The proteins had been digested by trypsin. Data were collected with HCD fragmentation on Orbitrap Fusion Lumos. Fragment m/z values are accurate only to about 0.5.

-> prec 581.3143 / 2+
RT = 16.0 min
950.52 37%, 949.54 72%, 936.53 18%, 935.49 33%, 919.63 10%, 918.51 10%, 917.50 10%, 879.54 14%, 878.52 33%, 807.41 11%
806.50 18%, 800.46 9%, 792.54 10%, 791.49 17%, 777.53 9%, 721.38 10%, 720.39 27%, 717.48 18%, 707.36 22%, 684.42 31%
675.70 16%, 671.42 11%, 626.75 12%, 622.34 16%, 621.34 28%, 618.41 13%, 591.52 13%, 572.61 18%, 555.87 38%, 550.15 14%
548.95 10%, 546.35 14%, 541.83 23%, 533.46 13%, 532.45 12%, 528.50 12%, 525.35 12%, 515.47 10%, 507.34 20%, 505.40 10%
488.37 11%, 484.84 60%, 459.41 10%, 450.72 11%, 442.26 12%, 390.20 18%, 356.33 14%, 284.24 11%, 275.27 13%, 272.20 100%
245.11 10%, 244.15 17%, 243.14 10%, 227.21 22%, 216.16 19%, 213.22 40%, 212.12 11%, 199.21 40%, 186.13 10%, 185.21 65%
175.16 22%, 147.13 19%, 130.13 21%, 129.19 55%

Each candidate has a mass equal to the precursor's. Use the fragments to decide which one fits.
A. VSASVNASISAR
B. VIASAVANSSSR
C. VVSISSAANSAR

B
In terms of matched b and y ions, the counts are 3 for A, 11 for B and 2 for C.

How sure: almost certain, 99%
Matched peaks:
175.16 → y1
185.21 → a2
213.22 → b2
284.24 → b3
442.26 → b5
572.61 → precursor-H2O²⁺
621.34 → y6
720.39 → y7
721.38 → y7 13C
791.49 → y8
792.54 → y8 13C
878.52 → y9
879.54 → y9 13C
949.54 → y10
950.52 → y10 13C